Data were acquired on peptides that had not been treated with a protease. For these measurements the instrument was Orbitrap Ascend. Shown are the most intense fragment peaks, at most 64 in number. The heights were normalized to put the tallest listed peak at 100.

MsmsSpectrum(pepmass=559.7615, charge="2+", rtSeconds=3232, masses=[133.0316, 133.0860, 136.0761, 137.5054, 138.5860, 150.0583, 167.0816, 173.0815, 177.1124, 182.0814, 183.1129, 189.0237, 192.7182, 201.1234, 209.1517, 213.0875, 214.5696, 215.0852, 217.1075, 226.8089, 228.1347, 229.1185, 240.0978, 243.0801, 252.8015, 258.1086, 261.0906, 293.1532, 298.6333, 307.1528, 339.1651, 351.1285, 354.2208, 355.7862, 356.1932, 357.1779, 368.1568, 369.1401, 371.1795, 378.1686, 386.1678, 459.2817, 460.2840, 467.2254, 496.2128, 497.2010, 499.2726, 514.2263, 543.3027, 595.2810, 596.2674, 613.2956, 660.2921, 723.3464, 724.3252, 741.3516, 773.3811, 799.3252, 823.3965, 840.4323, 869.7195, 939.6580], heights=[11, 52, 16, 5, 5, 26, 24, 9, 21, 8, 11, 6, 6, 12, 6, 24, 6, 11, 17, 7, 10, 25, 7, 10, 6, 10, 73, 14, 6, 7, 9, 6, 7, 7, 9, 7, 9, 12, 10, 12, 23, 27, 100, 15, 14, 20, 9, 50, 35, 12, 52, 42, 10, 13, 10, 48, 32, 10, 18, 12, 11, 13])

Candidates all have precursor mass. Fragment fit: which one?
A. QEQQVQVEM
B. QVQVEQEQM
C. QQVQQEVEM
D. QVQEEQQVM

Option: A; peptide: QEQQVQVEM.

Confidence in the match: very strong, 99%
Ions assigned: 150.0583 (y1), 378.1686 (y3), 258.1086 (b2), 386.1678 (b3), 514.2263 (b4), 613.2956 (b5), 741.3516 (b6), 261.0906 (y2-H2O), 240.0978 (b2-H2O), 368.1568 (b3-H2O), 369.1401 (b3-NH3), 496.2128 (b4-H2O), 497.2010 (b4-NH3), 595.2810 (b5-H2O), 596.2674 (b5-NH3), 723.3464 (b6-H2O), 724.3252 (b6-NH3), 823.3965 (b7-NH3), 201.1234 (VE-CO internal), 228.1347 (QV internal), 229.1185 (VE internal), 339.1651 (QVE-H2O internal), 356.1932 (QQV internal), 357.1779 (QVE internal)